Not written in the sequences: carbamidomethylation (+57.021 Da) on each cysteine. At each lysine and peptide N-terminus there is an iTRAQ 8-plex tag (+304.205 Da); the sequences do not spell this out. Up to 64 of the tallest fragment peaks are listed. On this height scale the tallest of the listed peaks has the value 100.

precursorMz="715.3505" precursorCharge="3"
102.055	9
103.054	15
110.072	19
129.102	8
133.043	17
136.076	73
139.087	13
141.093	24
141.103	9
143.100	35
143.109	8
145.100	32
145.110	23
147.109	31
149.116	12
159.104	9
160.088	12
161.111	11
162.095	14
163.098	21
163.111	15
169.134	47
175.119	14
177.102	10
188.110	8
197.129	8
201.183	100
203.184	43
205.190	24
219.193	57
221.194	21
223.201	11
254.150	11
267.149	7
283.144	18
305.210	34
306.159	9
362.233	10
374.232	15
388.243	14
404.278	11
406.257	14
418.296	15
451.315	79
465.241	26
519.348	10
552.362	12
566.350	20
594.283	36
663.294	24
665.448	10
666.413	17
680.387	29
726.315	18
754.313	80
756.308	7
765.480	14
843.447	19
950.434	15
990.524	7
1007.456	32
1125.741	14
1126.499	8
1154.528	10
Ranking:
  CECPVGFFYNDK - almost certain
Mods: only the fixed ones
Theoretical neutral mass: 2143.0328 Da
Precursor error: -1.5 ppm
Share of listed intensity explained: 37%
Protein match: Fibrillin-1 (FBN1, P35555)
Protein positions: 1791-1802
Measured neutral mass: 2143.030 Da
Order taken from the database: P4-V5
Peak labels:
102.055	9 imm. E
103.054	15 n/a
110.072	19 n/a
129.102	8 n/a
133.043	17 imm. C(cam)
136.076	73 imm. Y
139.087	13 n/a
141.093	24 n/a
141.103	9 n/a
143.100	35 n/a
143.109	8 n/a
145.100	32 n/a
145.110	23 n/a
147.109	31 n/a
149.116	12 n/a
159.104	9 n/a
160.088	12 n/a
161.111	11 n/a
162.095	14 n/a
163.098	21 n/a
163.111	15 n/a
169.134	47 n/a
175.119	14 n/a
177.102	10 n/a
188.110	8 n/a
197.129	8 n/a
201.183	100 n/a
203.184	43 n/a
205.190	24 n/a
219.193	57 n/a
221.194	21 n/a
223.201	11 n/a
254.150	11 PVG internal
267.149	7 n/a
283.144	18 n/a
305.210	34 whole tag
306.159	9 n/a
362.233	10 n/a
374.232	15 n/a
388.243	14 n/a
404.278	11 n/a
406.257	14 n/a
418.296	15 n/a
451.315	79 y1+
465.241	26 b1+
519.348	10 n/a
552.362	12 n/a
566.350	20 y2+
594.283	36 b2+
663.294	24 n/a
665.448	10 n/a
666.413	17 n/a
680.387	29 y3+
726.315	18 a3+
754.313	80 b3+
756.308	7 n/a
765.480	14 n/a
843.447	19 y4+
950.434	15 b5+
990.524	7 y5+
1007.456	32 b6+
1125.741	14 n/a
1126.499	8 n/a
1154.528	10 b7+

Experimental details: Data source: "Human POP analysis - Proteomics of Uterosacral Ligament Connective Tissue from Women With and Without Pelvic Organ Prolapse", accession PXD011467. Source species: Homo sapiens. Conditions of this sample: material: uterosacral ligament connective tissue. Protease for the digest: trypsin. Which instrument? Q Exactive.